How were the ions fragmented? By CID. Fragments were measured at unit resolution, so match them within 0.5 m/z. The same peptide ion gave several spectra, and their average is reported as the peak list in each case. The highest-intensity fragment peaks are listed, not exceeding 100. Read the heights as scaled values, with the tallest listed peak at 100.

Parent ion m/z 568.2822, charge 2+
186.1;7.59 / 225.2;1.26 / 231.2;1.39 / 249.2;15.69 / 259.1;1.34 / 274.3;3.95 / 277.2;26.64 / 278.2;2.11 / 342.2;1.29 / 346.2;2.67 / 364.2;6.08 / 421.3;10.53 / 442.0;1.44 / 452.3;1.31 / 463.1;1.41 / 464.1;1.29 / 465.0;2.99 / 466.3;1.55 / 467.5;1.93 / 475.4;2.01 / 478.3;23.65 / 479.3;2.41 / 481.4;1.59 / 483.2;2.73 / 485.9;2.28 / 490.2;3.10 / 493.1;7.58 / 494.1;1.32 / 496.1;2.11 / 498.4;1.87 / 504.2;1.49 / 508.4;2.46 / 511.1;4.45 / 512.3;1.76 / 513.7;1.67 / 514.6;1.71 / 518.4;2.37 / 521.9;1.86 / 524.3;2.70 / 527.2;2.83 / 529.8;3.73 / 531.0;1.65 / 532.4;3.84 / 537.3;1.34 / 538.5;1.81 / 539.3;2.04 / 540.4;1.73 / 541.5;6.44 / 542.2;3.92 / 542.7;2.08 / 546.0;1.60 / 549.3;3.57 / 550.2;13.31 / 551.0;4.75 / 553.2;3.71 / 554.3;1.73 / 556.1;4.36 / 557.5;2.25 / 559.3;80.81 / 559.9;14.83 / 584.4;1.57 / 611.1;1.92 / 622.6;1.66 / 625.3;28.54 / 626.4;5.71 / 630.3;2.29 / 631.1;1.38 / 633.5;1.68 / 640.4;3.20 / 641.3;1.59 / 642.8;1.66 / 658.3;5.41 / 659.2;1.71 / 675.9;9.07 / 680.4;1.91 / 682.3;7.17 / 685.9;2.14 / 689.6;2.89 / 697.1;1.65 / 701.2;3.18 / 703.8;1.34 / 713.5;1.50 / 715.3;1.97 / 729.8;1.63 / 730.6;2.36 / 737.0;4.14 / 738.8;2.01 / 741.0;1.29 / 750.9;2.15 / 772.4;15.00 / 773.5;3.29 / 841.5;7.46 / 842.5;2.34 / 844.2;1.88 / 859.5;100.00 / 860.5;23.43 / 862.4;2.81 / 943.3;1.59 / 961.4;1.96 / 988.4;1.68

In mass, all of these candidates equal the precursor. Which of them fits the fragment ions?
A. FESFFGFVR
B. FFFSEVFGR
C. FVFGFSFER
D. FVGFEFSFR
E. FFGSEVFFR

Option A, FESFFGFVR. Matched ions (b and y): 14 for A, 7 for B, 3 for C, 4 for D and 5 for E.

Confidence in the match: 0.99
Marked peaks: 859.5 is y7 | 559.3 is p-18^2 | 625.3 is y5 | 277.2 is b2 | 478.3 is y4 | 860.5 is y7 iso1 | 249.2 is a2 | 772.4 is y6 | 421.3 is y3 | 841.5 is y7-18 | 364.2 is b3 | 626.4 is y5 iso1 | 658.3 is b5 | 274.3 is y2 | 773.5 is y6 iso1 | 640.4 is b5-18 | 862.4 is b7 | 346.2 is b3-18 | 479.3 is y4 iso1 | 630.3 is a5 | 659.2 is b5 iso1 | 641.3 is b5-18 iso1